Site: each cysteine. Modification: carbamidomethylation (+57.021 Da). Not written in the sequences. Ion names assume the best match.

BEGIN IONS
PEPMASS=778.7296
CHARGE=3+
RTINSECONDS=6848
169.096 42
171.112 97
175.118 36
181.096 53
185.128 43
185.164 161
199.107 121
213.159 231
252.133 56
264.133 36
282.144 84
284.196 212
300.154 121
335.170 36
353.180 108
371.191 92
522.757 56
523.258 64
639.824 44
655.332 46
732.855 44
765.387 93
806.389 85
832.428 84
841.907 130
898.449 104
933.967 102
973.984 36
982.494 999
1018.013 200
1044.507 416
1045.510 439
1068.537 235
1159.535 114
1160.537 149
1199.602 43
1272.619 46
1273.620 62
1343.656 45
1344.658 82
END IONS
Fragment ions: 175.118 (y1 +R), 765.387 (y6), 639.824 (y10^2+), 732.855 (y12^2+ +GE), 806.389 (y13^2+ +F), 841.907 (y14^2+ +A), 898.449 (y15^2+ +L), 933.967 (y16^2+ +A), 982.494 (y17^2+ +P), 1018.013 (y18^2+ +A), 1068.537 (y19^2+ +T), 199.107 (b2 +TP), 300.154 (b3 +T), 371.191 (b4 +A), 973.984 (y17-NH3^2+), 181.096 (b2-H2O), 282.144 (b3-H2O), 353.180 (b4-H2O), 171.112 (a2), 169.096 (int AP), 185.128 (int AL)
Peptide call: TPTAPALAFGEERLDYAELNR (99%)
PTMs: none
Theoretical neutral mass: 2333.1652 Da
Mass error: +0.8 ppm
Share of listed intensity explained: 55%
Bond coverage: 11 of 20

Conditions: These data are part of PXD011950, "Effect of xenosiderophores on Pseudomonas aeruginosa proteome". The sample was prepared from Pseudomonas aeruginosa PAO1. Experimental condition: strain: PAO1; material: cell lysate; medium: iron-starvation medium. Peptides were produced with trypsin as the protease. Instrument: Q Exactive.